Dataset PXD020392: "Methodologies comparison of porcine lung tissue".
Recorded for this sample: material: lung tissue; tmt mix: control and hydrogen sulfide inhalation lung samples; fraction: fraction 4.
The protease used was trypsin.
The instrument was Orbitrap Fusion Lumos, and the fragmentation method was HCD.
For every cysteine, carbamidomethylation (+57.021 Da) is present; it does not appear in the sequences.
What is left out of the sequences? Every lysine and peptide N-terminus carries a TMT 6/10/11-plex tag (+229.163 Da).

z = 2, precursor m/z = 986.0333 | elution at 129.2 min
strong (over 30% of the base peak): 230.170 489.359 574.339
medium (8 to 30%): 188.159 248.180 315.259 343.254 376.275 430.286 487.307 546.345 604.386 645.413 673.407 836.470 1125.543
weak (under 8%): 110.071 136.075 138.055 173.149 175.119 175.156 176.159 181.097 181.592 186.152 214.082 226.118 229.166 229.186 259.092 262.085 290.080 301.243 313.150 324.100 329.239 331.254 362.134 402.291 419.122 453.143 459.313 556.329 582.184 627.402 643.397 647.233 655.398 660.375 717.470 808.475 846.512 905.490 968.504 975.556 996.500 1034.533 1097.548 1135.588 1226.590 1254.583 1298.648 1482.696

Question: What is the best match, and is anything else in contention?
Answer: LSGSVYCEEIDIK 99%

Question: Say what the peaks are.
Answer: Imm-Y at 136.08, cleaved tag at 230.17, int. EE at 259.09, int. CE-28 at 262.09, int. CE at 290.08, a(1) at 315.26, int. YC at 324.10, b(1) at 343.25, y(1) at 376.28, a(2) at 402.29, int. CEE at 419.12, b(2) at 430.29, int. YCE at 453.14, a(3) at 459.31, b(3) at 487.31, y(2) at 489.36, a(4) at 546.35, b(4)-18 at 556.33, b(4) at 574.34, int. YCEE at 582.18, y(3) at 604.39, a(5) at 645.41, b(5)-18 at 655.40, b(5) at 673.41, y(4) at 717.47, a(6) at 808.48, b(6) at 836.47, y(5) at 846.51, a(7) at 968.50, y(6) at 975.56, b(7) at 996.50, a(8) at 1097.55, b(8) at 1125.54, y(7) at 1135.59, a(9) at 1226.59, b(9) at 1254.58, y(8) at 1298.65, b(11) at 1482.70

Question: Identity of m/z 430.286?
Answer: Peak at m/z 430.286, assigned b(2): the first 2 residues (LS), charge 1+.

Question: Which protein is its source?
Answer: Mimecan (OGN, A0A8D0X3E2), residues 100 to 112.

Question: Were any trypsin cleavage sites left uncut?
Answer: Zero missed sites.

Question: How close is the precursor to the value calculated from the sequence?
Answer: The m/z should be 986.0291 in theory, so the error is +4.3 ppm.